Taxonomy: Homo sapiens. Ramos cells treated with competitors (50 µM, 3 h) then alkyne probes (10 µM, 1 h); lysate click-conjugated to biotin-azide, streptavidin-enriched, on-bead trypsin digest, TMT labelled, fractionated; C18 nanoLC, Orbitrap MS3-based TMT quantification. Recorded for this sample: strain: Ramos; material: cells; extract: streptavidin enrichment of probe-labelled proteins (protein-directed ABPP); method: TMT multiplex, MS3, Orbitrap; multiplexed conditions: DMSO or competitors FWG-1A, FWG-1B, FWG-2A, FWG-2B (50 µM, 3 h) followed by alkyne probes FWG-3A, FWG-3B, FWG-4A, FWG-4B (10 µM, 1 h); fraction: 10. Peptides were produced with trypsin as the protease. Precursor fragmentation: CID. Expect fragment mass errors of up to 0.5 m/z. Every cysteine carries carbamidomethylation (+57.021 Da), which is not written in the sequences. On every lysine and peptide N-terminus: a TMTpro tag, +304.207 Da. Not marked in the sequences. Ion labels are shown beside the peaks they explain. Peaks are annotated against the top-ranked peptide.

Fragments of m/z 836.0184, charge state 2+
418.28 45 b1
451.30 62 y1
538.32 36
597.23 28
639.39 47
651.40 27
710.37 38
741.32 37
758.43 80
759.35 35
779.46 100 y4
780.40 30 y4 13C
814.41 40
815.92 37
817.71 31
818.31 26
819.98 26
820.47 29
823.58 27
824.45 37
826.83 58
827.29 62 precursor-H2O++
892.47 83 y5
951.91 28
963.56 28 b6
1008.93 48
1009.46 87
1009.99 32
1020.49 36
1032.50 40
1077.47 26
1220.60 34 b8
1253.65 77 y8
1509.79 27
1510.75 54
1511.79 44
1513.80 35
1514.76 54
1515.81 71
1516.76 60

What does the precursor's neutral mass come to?
1670.022 Da, where the mass equals 2 times (m/z − 1.00728).

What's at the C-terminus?
Lysine, symbol K.

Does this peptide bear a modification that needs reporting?
No reportable modification.

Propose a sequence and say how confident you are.
ITFLIAQEK, probability 98%

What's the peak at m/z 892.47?
m/z 892.47 is assigned as y5, that is, the last 5 residues (IAQEK), charge 1+.

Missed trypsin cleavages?
Count: 0.

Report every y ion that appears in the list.
y1, y4, y5 and y8.